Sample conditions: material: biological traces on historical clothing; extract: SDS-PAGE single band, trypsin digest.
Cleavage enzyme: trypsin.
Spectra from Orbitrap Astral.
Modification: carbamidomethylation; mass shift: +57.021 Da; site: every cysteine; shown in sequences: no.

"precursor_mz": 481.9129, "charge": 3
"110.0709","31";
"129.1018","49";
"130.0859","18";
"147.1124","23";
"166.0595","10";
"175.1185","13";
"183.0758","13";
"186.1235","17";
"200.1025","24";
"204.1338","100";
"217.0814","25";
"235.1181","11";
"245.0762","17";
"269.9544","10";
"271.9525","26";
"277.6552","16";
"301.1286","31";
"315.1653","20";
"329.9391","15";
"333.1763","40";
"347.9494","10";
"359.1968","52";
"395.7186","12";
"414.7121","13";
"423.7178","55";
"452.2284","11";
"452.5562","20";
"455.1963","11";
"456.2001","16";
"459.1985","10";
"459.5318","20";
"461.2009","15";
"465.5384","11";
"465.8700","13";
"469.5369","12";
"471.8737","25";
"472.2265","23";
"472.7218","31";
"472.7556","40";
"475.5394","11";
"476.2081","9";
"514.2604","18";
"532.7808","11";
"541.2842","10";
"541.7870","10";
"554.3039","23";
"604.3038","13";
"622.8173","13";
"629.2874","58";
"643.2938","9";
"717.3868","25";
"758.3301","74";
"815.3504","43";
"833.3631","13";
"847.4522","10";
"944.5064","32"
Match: AQYHPGHVHIER 0.99
Molecular formula: C64H94N22O17
Matched intensity: 19%
Cleavages seen: 7 of 11
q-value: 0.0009
Stretches of unproven order: A1-Q2, H7-V8, H9-E11
Peak annotations: 472.7556 -> y(8)(2+), 944.5064 -> y(8), 110.0709 -> imm. H, 200.1025 -> b(2), 554.3039 -> y(4), 277.6552 -> y(4)(2+), 622.8173 -> y(10)(2+), 183.0758 -> b(2)-17, 175.1185 -> y(1), 395.7186 -> y(6)(2+), 847.4522 -> y(7), 541.7870 -> y(9)(2+) iso1, 541.2842 -> y(9)(2+)